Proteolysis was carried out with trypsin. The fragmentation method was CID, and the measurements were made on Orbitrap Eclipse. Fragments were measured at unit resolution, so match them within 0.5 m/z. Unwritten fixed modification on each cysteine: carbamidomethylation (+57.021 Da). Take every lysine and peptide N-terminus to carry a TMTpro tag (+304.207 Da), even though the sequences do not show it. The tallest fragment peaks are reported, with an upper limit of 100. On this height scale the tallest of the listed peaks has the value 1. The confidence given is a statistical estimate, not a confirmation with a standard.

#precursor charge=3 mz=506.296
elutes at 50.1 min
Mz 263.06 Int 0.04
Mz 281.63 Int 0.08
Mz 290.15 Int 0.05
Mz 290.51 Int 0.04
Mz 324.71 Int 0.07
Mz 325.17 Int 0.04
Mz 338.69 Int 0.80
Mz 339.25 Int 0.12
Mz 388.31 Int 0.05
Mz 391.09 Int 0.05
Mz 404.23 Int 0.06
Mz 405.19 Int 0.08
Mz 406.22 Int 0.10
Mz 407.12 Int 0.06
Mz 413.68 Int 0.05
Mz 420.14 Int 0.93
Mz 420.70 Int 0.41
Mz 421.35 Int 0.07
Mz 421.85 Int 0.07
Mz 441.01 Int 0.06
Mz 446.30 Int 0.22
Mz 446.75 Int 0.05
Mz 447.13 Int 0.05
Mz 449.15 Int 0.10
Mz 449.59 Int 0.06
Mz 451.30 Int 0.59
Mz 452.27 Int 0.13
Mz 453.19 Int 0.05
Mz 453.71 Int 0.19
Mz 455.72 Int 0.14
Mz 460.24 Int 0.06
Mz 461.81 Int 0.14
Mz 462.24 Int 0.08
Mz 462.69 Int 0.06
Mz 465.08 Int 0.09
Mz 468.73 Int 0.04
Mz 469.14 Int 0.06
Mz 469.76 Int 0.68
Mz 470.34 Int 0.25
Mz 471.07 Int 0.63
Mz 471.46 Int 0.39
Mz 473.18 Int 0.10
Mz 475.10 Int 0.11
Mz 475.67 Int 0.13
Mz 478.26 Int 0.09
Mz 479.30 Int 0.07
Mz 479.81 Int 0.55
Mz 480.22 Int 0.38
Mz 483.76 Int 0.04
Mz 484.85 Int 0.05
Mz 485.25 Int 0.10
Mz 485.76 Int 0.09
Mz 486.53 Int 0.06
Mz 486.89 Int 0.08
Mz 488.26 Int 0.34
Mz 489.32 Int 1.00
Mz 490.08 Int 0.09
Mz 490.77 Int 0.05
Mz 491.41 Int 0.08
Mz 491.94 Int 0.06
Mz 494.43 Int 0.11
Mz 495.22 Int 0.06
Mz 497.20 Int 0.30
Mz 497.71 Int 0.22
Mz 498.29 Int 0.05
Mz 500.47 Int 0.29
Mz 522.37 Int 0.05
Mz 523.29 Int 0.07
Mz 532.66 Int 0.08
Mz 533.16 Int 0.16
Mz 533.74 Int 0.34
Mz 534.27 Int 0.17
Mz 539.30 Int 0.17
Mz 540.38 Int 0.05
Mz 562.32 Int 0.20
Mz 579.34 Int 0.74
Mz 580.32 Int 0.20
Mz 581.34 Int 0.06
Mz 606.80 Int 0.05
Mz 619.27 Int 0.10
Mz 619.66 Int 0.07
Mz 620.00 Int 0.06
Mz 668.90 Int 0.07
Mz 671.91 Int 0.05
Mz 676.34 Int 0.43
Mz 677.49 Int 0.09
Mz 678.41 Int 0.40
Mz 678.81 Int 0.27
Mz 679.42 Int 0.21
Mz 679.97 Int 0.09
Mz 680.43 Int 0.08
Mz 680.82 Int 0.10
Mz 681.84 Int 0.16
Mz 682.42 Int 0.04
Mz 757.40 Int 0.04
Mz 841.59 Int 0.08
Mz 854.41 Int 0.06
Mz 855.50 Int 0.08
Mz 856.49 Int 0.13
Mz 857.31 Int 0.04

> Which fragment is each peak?
b3^2 338.69
b4^2 420.14
y1 451.30
y1 iso1 452.27
b5^2 469.76
p-H2O^3 500.47
b6^2 533.74
b2 539.30
b2 iso1 540.38
y2-NH3 562.32
y2 579.34
y2 iso1 580.32
b3 676.34
b3 iso1 677.49
y3 678.41

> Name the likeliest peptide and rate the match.
YAHYVQK
Match confidence: almost certain, 99%

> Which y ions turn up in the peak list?
y1, y2 and y3.

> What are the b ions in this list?
b2, b3, b4, b5 and b6.